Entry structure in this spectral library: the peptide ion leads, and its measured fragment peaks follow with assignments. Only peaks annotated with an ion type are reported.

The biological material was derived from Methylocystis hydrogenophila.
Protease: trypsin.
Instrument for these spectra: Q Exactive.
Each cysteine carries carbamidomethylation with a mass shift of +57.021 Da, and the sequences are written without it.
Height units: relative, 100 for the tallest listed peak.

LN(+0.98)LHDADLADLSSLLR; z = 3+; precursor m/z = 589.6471
157.134 : 1 [internal LA-CO], 159.076 : 5 [internal DA-CO], 175.119 : 16 [y1], 185.128 : 2 [internal LA], 187.072 : 5 [internal DA]
201.123 : 21 [a2], 229.119 : 7 [b2], 253.092 : 2 [internal HD], 270.145 : 2 [internal LSS-H2O], 271.176 : 3 [y2-NH3]
288.156 : 3 [internal LSS], 288.203 : 8 [y2], 300.155 : 6 [internal ADL], 366.176 : 2 [internal N(+0.98)LH], 390.679 : 6 [b7++]
401.285 : 9 [y3], 439.158 : 6 [internal HDAD], 447.221 : 2 [b8++], 479.263 : 3 [b4], 481.201 : 2 [internal N(+0.98)LHD]
488.319 : 36 [y4], 540.253 : 12 [b10++], 557.339 : 2 [y5-H2O], 575.351 : 100 [y5], 576.275 : 2 [b5-H2O]
594.290 : 5 [b5], 665.326 : 8 [b6], 688.435 : 32 [y6], 752.357 : 2 [a7], 762.342 : 6 [b7-H2O]
780.353 : 47 [b7], 785.447 : 3 [y7-H2O], 803.462 : 46 [y7], 865.441 : 5 [a8], 874.497 : 10 [y8]
893.432 : 26 [b8], 964.472 : 9 [b9], 1061.489 : 2 [b10-H2O], 1079.504 : 34 [b10]
Certainty: secure, 98%